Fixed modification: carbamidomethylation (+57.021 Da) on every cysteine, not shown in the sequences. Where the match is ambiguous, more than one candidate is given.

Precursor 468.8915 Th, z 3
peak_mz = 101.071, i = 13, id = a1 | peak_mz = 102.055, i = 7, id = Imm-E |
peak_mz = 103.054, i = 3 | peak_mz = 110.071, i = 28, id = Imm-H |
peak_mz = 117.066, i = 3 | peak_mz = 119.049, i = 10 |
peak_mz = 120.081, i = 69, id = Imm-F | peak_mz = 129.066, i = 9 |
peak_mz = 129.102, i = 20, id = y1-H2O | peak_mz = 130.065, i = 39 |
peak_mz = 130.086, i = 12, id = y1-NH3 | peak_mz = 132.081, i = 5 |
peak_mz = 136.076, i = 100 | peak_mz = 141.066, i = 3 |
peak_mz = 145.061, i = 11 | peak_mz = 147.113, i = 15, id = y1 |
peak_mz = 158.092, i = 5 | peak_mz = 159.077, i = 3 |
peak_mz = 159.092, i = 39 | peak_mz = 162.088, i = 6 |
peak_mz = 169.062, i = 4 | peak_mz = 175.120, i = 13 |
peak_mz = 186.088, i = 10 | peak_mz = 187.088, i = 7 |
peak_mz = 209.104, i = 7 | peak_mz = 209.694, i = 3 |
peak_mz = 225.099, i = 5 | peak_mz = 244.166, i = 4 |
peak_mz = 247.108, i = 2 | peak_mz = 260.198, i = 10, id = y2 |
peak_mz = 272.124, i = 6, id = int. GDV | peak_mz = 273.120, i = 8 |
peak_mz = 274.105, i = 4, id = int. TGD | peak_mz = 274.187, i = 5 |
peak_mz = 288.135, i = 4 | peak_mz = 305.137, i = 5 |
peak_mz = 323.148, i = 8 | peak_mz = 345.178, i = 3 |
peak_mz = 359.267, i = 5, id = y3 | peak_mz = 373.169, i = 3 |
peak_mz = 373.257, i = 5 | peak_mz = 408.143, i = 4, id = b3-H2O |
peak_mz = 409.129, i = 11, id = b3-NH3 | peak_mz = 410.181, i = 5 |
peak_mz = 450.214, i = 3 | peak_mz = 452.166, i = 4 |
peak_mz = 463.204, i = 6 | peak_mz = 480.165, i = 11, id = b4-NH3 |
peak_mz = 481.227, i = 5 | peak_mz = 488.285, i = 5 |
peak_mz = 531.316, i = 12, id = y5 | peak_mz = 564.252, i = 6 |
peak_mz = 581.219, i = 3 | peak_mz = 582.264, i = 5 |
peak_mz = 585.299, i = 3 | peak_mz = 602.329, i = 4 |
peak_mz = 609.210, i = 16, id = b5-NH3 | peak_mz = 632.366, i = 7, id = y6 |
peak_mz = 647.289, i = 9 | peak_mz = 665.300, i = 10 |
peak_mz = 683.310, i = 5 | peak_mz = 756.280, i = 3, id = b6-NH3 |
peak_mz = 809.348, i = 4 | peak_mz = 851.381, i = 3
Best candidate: QCHAEFTGDVLK - strong
Modifications: only the fixed ones; Calculated monoisotopic mass: 1403.6503 Da; Precursor error: +1.6 ppm; Share of listed intensity explained: 38%; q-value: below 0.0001; Source protein: Vacuolar proton pump subunit B (BN1205_070070, B9PQR4); Protein's organism: Toxoplasma gondii; Precursor neutral mass: 1403.653 Da

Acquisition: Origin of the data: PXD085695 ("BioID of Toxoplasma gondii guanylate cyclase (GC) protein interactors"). Sample: Toxoplasma gondii RH. Sample details: strain: RH; material: tachyzoites (purified from human foreskin fibroblasts); treatment: biotin 160 µM; time: 18 h; medium: D10 medium on human foreskin fibroblasts; extract: streptavidin pull-down of biotinylated proteins, on-bead trypsin digest. Digestion enzyme: trypsin. Instrument of acquisition: Q Exactive.